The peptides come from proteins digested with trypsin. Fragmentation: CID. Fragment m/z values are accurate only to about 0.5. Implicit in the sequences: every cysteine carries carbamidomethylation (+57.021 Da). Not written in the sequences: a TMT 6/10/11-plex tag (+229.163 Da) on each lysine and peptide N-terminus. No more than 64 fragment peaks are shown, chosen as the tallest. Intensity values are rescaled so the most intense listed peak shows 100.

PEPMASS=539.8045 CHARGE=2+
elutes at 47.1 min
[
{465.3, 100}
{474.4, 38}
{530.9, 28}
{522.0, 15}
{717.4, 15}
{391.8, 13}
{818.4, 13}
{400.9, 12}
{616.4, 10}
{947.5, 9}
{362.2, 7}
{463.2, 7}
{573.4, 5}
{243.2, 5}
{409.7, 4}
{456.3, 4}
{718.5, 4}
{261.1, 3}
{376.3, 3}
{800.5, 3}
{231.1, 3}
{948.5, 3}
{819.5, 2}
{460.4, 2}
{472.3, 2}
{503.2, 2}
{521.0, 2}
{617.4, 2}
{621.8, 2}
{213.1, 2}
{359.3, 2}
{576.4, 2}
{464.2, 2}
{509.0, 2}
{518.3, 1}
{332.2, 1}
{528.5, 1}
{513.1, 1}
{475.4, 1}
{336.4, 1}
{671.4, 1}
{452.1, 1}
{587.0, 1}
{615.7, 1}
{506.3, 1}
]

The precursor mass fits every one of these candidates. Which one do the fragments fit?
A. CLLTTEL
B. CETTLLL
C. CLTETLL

It's A: CLLTTEL. Matched fragment ions of the b and y series: 9 for A, 1 for B and 4 for C.

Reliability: almost certain, 99%
Peak identities: 243.2 (y2-H2O) | 261.1 (y2) | 463.2 (y4) | 464.2 (y4 iso1) | 503.2 (b2) | 530.9 (p-H2O^2) | 616.4 (b3) | 617.4 (b3 iso1) | 717.4 (b4) | 718.5 (b4 iso1) | 800.5 (b5-H2O) | 818.4 (b5) | 819.5 (b5 iso1) | 947.5 (b6) | 948.5 (b6 iso1)